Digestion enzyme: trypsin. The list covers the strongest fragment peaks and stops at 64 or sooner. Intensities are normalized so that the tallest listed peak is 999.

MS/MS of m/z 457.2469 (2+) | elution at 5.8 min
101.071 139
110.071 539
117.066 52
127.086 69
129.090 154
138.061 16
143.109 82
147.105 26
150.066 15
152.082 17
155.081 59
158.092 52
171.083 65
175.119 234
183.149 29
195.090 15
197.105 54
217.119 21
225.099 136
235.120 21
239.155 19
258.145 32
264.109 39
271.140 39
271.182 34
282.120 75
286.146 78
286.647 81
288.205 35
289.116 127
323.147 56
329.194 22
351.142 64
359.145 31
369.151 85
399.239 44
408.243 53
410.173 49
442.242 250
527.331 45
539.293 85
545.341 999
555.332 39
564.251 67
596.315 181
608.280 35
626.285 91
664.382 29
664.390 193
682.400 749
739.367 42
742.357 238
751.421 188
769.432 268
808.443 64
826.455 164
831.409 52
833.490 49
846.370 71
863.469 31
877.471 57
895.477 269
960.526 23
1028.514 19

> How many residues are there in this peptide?
Peptide length = 9 residues.

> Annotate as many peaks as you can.
110.071 = H immonium | 117.066 = a2+ | 158.092 = y1-NH3+ | 175.119 = y1+ | 197.105 = int. SH-CO | 225.099 = int. SH | 258.145 = int. SGL | 264.109 = int. GSH-H2O | 282.120 = int. GSH | 288.205 = y2+ | 351.142 = b4-H2O+ | 369.151 = b4+ | 527.331 = y5-H2O+ | 545.341 = y5+ | 608.280 = b7-H2O+ | 626.285 = b7+ | 664.390 = y6-H2O+ | 682.400 = y6+ | 739.367 = b8+ | 751.421 = y7-H2O+ | 769.432 = y7+ | 808.443 = y8-H2O+ | 826.455 = y8+

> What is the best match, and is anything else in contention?
SGSHSGLIR
How sure: confident